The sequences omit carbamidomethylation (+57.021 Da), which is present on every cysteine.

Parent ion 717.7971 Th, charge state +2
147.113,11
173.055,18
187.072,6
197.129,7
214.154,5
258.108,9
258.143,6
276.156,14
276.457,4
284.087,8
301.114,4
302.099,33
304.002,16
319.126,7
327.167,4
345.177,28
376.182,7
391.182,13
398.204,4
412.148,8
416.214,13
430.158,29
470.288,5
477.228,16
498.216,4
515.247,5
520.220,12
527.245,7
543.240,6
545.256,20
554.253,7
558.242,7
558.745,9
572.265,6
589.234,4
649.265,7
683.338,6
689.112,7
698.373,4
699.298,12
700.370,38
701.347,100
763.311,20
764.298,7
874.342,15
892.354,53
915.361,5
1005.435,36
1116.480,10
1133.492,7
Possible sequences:
1. DGEQIENEEDEK, probability 99%
Modified residues: none; Calculated mass: 1433.5794 Da; Precursor mass error: +0.2 ppm; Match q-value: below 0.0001; Taxon: Bos taurus; Neutral mass: 1433.580 Da; Residues whose order the peaks leave open: D1-G2
Peak identities: 147.113 is y_1, 173.055 is b_2, 187.072 is int GE, 258.108 is int EQ, 258.143 is y_2-18, 276.156 is y_2, 284.087 is b_3-18, 302.099 is b_3, 391.182 is y_3, 412.148 is b_4-18, 430.158 is b_4, 515.247 is a_5, 520.220 is y_4, 543.240 is b_5, 558.242 is y_9-18^2, 558.745 is y_9-17^2, 649.265 is y_5, 763.311 is y_6, 874.342 is y_7-18, 892.354 is y_7, 915.361 is b_8, 1005.435 is y_8, 1116.480 is y_9-17, 1133.492 is y_9

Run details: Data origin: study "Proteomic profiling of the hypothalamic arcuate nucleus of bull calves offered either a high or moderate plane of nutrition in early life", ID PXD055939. The sample was taken from Bos taurus. Experimental condition: material: hypothalamic arcuate nucleus. Protease used: trypsin. Fragmentation was carried out by HCD, with Q Exactive HF as the instrument.